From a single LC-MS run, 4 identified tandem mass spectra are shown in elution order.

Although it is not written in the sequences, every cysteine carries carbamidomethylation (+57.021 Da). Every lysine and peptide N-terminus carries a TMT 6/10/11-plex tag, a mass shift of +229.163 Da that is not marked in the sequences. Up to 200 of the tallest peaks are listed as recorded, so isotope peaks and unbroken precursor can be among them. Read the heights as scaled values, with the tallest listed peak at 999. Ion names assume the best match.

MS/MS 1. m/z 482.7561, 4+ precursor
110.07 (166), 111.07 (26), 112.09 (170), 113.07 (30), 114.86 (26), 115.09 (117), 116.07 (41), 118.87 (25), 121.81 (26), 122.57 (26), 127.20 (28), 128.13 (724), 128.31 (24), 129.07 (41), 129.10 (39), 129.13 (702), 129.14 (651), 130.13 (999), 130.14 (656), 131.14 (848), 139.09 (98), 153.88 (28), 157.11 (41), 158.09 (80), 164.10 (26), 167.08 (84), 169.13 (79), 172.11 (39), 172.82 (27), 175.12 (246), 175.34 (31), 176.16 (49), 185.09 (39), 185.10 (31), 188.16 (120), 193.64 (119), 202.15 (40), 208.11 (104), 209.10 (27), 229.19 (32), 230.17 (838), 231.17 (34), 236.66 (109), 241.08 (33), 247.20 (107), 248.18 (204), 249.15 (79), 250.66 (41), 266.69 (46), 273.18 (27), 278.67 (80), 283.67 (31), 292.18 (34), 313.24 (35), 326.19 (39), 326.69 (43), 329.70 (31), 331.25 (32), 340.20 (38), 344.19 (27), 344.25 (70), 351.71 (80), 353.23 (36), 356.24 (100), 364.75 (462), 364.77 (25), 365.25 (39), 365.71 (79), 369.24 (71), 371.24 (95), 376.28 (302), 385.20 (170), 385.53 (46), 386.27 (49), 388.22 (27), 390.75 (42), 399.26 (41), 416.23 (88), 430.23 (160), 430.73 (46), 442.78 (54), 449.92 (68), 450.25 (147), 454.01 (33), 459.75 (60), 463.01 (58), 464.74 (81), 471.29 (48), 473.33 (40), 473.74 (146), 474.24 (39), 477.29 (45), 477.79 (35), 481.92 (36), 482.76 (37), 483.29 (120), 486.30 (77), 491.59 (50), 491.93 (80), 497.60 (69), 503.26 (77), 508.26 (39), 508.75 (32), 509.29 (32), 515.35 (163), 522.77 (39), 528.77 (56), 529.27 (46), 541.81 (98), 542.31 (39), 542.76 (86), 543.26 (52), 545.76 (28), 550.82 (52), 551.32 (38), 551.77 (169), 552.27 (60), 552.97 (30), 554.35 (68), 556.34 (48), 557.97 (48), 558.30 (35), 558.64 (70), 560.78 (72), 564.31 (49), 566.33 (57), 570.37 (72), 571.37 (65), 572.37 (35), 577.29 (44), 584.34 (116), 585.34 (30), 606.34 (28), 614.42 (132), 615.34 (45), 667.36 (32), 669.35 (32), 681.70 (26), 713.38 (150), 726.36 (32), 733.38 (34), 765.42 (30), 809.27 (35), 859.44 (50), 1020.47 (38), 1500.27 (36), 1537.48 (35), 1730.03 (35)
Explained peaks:
ion	m/z
y1+	376.28
y2++	266.69
y4++	364.75
b1+	386.27
b1++	193.64
b2++	250.66
b4++	365.71
b5+	859.44
b5++	430.23
b6++	473.74
y2-NH3+	515.35
y3-NH3+	614.42
y4-NH3++	356.24
y5-H3PO4++	399.26
y6-H3PO4++	442.78
y7-H3PO4++	486.30
y8-H3PO4++	550.82
y9-H3PO4++	615.34
b3-NH3+	584.34
b3-H2O++	292.18
b4-NH3+	713.38
b6-H2O++	464.74
b7-H2O++	508.26
b8-H3PO4++	551.77
prec++++	482.76
int. PVR	353.23
Imm-R-NH3	112.09
tag ion	230.17
reporter ion	128.13
reporter ion	129.13
reporter ion	129.14
reporter ion	130.13
reporter ion	130.14
reporter ion	131.14
tag ion 13C	231.17
y4++ 13C	365.25
b5++ 13C	430.73
b6++ 13C	474.24
b7-H2O++ 13C	508.75
y8-H3PO4++ 13C	551.32
b8-H3PO4++ 13C	552.27
b3-NH3+ 13C	585.34
Best hit: RNTEESSS(ph)PVRK
P(correct): 85%
Alternative assignments: RNTEESS(ph)SPVRK 10%
Localization is not certain.

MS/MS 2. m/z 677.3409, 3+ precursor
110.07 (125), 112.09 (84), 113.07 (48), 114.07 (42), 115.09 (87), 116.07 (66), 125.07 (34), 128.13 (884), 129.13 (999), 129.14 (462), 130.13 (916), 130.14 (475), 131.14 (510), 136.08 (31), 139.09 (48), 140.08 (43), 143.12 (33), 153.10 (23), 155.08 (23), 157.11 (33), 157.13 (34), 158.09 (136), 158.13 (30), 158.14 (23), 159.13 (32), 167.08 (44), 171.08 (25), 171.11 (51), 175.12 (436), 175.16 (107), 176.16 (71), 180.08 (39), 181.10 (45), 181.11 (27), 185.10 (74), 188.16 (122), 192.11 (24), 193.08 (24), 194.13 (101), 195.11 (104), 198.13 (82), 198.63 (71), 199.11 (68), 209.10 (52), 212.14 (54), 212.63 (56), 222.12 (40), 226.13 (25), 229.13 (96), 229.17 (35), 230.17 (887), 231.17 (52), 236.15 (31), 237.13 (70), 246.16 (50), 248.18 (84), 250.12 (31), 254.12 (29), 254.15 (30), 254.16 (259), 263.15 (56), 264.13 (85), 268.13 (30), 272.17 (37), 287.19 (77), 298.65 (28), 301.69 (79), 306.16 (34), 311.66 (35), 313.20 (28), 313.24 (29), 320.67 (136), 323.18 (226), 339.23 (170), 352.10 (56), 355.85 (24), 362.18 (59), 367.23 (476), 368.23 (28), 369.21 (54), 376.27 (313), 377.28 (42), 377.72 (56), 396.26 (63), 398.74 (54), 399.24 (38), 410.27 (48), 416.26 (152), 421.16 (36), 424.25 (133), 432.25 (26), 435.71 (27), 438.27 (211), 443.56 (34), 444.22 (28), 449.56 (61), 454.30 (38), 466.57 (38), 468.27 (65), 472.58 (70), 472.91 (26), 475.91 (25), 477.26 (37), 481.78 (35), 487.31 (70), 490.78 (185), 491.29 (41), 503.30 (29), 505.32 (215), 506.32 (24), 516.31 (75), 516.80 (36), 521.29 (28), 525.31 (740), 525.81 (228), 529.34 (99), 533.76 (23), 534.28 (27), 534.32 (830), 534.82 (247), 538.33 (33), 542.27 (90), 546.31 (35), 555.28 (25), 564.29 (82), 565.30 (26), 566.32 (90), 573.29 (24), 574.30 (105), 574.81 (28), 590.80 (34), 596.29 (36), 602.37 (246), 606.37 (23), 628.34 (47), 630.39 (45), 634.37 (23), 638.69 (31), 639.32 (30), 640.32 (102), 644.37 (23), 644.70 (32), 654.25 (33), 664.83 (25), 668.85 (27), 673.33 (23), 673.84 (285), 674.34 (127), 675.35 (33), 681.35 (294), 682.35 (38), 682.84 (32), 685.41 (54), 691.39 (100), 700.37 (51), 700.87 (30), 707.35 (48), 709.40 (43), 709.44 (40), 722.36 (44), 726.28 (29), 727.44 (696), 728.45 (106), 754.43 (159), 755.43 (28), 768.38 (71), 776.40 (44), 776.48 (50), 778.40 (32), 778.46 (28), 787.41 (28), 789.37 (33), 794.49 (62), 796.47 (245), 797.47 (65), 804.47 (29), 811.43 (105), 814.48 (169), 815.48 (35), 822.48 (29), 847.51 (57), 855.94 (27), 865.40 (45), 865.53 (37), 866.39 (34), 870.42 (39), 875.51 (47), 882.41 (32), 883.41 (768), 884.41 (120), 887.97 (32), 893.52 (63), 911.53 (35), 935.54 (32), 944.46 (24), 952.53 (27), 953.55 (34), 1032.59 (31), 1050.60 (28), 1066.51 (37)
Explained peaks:
ion	m/z
y1+	175.12
y2+	246.16
y4+	416.26
y5+	529.34
y6+	630.39
y7+	727.44
y10++	574.30
b1+	367.23
b2+	438.27
b3+	566.32
b4+	681.35
b5+	768.38
b6+	883.41
y1-H2O+	157.11
y1-NH3+	158.09
y2-NH3+	229.13
y7-H2O+	709.44
y8-H3PO4+	796.47
y8-H3PO4++	398.74
y10-H3PO4++	525.31
b6-H2O+	865.40
b6-NH3+	866.39
a1+	339.23
a2+	410.27
a3+	538.33
int. PTLG	369.21
int. PRS(ph)	421.16
Imm-H	110.07
Imm-R-NH3	112.09
tag ion	230.17
reporter ion	128.13
reporter ion	129.13
reporter ion	129.14
reporter ion	130.13
reporter ion	130.14
reporter ion	131.14
tag ion 13C	231.17
b1+ 13C	368.23
y8-H3PO4++ 13C	399.24
y10-H3PO4++ 13C	525.81
y10++ 13C	574.81
b4+ 13C	682.35
y7+ 13C	728.45
y8-H3PO4+ 13C	797.47
b6+ 13C	884.41
Best hit: HAQDSDPRS(ph)PTLGIAR
P(correct): 99%

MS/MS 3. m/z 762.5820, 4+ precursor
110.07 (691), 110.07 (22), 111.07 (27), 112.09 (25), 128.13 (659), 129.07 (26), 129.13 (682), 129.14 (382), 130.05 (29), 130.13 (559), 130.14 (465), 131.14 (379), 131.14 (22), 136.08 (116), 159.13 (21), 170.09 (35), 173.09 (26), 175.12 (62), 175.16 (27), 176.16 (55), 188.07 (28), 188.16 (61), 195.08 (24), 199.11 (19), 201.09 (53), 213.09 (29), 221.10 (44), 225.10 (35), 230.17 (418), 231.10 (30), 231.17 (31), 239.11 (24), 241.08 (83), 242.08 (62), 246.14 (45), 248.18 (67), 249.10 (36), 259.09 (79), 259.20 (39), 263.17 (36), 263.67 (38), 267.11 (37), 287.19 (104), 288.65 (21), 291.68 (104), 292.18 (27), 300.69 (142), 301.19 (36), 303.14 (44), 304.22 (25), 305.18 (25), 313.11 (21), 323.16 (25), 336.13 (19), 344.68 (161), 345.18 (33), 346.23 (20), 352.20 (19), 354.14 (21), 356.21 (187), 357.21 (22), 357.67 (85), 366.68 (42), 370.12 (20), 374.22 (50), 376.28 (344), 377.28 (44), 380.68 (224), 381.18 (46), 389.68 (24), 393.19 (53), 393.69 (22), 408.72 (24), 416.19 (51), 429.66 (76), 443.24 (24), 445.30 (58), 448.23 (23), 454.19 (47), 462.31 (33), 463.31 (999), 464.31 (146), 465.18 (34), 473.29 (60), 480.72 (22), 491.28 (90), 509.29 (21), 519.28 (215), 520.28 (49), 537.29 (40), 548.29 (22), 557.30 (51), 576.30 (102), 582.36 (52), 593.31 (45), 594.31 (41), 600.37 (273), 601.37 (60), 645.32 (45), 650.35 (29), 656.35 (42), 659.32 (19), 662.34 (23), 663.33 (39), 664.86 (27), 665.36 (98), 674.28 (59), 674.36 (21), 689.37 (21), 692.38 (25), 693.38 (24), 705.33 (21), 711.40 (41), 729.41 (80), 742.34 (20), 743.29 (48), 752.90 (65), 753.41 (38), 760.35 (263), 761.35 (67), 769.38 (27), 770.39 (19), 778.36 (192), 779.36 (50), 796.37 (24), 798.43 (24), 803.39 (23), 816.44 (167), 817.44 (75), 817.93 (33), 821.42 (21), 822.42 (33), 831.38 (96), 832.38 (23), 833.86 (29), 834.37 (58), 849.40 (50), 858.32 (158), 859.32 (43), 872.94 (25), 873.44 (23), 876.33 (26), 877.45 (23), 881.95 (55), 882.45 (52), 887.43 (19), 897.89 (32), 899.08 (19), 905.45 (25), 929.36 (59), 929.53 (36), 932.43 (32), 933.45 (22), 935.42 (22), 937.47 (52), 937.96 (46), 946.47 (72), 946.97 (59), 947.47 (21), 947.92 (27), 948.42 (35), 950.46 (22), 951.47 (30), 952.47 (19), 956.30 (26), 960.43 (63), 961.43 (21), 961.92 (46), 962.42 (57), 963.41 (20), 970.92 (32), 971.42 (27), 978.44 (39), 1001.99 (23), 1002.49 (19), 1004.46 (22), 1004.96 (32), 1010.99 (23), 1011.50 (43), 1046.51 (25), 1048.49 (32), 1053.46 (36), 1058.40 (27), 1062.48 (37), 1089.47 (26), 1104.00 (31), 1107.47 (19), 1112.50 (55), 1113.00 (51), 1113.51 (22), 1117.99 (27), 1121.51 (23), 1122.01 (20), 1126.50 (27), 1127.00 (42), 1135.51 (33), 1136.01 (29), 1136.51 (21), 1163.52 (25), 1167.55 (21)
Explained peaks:
ion	m/z
y1+	376.28
y2+	463.31
y3+	600.37
y3++	300.69
y4+	729.41
y5+	816.44
y5++	408.72
y6+	929.53
y10++	752.90
y12++	881.95
y13++	946.47
y14++	1010.99
y15++	1046.51
b1+	287.19
b2+	454.19
b4+	674.28
b6+	956.30
y2-H2O+	445.30
y3-H2O+	582.36
y3-H2O++	291.68
y4-H2O+	711.40
y5-H2O+	798.43
y12-H2O++	872.94
y13-H2O++	937.47
y14-H2O++	1001.99
b2-H3PO4+	356.21
b3-H3PO4+	519.28
b4-H3PO4+	576.30
b5-H3PO4+	743.29
b6-H3PO4+	858.32
b7-H3PO4+	929.36
b8-H3PO4+	1058.40
a1+	259.20
int. AE-CO	173.09
int. AE	201.09
int. HS	225.10
int. EE-CO	231.10
int. EH-CO	239.11
int. EE-H2O	241.08
int. EH-H2O	249.10
int. EE	259.09
int. EH	267.11
int. SEH-H2O	336.13
int. SEH	354.14
int. YRQ	448.23
Imm-H	110.07
Imm-R-NH3	112.09
Imm-Y	136.08
tag ion	230.17
reporter ion	128.13
reporter ion	129.13
reporter ion	129.14
reporter ion	130.13
reporter ion	130.14
reporter ion	131.14
reporter ion	131.14
Imm-H 13C	111.07
tag ion 13C	231.17
y3-H2O++ 13C	292.18
y3++ 13C	301.19
y1+ 13C	377.28
y2+ 13C	464.31
b3-H3PO4+ 13C	520.28
y3+ 13C	601.37
y10++ 13C	753.41
y5+ 13C	817.44
b6-H3PO4+ 13C	859.32
y12-H2O++ 13C	873.44
y12++ 13C	882.45
y13-H2O++ 13C	937.96
y13++ 13C	946.97
y13++ 13C2	947.47
y14-H2O++ 13C	1002.49
y14++ 13C	1011.50
Best hit: GS(ph)YGS(ph)DAEEEEYRQQLSEHSK
P(correct): 99%

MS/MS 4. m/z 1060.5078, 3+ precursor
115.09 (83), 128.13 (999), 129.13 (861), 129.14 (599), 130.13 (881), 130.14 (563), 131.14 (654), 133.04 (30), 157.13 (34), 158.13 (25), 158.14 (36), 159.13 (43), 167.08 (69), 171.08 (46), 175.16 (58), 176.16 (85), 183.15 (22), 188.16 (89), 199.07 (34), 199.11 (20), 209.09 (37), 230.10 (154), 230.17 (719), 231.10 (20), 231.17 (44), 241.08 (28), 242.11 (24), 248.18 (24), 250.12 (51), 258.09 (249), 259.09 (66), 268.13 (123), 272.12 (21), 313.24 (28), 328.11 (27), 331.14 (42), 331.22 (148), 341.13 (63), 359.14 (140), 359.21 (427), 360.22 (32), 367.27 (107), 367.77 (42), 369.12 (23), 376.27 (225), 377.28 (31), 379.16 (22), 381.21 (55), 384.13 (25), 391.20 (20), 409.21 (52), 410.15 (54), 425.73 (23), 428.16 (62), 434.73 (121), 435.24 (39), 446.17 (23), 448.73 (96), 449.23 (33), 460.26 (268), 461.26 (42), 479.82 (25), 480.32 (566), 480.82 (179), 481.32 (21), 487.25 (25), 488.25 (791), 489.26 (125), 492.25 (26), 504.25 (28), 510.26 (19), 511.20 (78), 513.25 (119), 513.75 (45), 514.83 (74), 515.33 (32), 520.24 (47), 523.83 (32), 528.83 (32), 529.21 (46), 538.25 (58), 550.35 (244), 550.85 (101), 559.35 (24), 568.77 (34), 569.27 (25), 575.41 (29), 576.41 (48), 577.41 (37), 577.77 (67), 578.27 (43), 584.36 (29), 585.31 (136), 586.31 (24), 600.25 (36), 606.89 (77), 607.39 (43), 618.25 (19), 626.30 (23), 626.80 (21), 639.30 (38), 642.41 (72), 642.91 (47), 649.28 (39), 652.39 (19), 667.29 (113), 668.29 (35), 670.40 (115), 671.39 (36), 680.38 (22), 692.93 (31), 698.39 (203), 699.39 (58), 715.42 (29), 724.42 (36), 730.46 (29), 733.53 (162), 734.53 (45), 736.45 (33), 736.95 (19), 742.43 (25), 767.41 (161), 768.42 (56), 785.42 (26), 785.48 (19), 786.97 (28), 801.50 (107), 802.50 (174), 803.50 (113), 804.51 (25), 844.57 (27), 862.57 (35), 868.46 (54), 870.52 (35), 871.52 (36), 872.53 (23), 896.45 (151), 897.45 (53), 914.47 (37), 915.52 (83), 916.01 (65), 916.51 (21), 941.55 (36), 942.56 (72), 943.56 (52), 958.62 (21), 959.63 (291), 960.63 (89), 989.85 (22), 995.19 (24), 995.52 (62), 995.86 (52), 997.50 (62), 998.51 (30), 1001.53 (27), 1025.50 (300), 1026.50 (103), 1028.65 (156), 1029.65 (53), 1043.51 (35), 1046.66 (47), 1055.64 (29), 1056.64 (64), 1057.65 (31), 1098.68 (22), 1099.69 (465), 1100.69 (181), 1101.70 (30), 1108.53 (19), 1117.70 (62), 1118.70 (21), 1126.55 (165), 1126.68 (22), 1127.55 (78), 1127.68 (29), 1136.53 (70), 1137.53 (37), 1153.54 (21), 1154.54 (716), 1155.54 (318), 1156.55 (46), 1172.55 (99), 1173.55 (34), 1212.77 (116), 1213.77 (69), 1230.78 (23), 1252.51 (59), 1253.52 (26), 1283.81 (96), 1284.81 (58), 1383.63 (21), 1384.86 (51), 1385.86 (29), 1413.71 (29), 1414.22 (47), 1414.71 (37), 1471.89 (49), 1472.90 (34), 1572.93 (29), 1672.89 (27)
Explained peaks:
ion	m/z
y1+	376.27
y2+	733.53
y2++	367.27
y3+	862.57
y4+	959.63
y4++	480.32
b1+	359.21
b2+	488.25
b3+	585.31
b4+	698.39
b8+	1252.51
y3-H2O+	844.57
y5-H3PO4+	1028.65
y5-H3PO4++	514.83
y6-H3PO4+	1099.69
y6-H3PO4++	550.35
y7-H3PO4+	1212.77
y7-H3PO4++	606.89
y8-H3PO4+	1283.81
y8-H3PO4++	642.41
y9-H3PO4+	1384.86
y9-H3PO4++	692.93
y10-H3PO4+	1471.89
y10-H3PO4++	736.45
y11-H3PO4+	1572.93
y11-H3PO4++	786.97
y13-H3PO4++	915.52
b4-H2O+	680.38
b5-H3PO4+	767.41
b6-H3PO4+	896.45
b7-H3PO4+	1025.50
b8-H3PO4+	1154.54
a1+	331.22
a2+	460.26
a4+	670.40
int. PC-CO	230.10
int. EE-CO	231.10
int. EE-H2O	241.08
int. PC	258.09
int. EE	259.09
int. PCT-H2O	341.13
int. PCT	359.14
int. PCTS	446.17
int. PEK	584.36
int. PCTSTA	618.25
Imm-C(cam)	133.04
tag ion	230.17
reporter ion	128.13
reporter ion	129.13
reporter ion	129.14
reporter ion	130.13
reporter ion	130.14
reporter ion	131.14
tag ion 13C	231.17
b1+ 13C	360.22
y2++ 13C	367.77
y1+ 13C	377.28
a2+ 13C	461.26
y4++ 13C	480.82
y4++ 13C2	481.32
b2+ 13C	489.26
y5-H3PO4++ 13C	515.33
y6-H3PO4++ 13C	550.85
b3+ 13C	586.31
y7-H3PO4++ 13C	607.39
y8-H3PO4++ 13C	642.91
a4+ 13C	671.39
b4+ 13C	699.39
y2+ 13C	734.53
y10-H3PO4++ 13C	736.95
b5-H3PO4+ 13C	768.42
b6-H3PO4+ 13C	897.45
y13-H3PO4++ 13C	916.01
y13-H3PO4++ 13C2	916.51
y4+ 13C	960.63
b7-H3PO4+ 13C	1026.50
y5-H3PO4+ 13C	1029.65
y6-H3PO4+ 13C	1100.69
y6-H3PO4+ 13C2	1101.70
b8-H3PO4+ 13C	1155.54
b8-H3PO4+ 13C2	1156.55
y7-H3PO4+ 13C	1213.77
b8+ 13C	1253.52
y8-H3PO4+ 13C	1284.81
y9-H3PO4+ 13C	1385.86
y10-H3PO4+ 13C	1472.90
Best hit: EEPLS(ph)EEEPCTSTAIAS(ph)PEKK
P(correct): 99%

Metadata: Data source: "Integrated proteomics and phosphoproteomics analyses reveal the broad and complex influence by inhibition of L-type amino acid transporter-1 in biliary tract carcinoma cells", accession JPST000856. Organism: Homo sapiens. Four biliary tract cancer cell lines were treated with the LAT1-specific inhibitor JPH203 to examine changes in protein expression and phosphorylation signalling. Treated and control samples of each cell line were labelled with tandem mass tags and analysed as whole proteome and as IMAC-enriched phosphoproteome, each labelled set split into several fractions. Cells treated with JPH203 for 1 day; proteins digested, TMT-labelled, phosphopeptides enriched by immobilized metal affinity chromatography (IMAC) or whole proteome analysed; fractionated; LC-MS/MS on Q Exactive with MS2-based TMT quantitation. Sample conditions: strain: KKU-213; material: biliary tract cancer cells; extract: IMAC phosphopeptide enrichment. Protease used: trypsin. Measured on Q Exactive.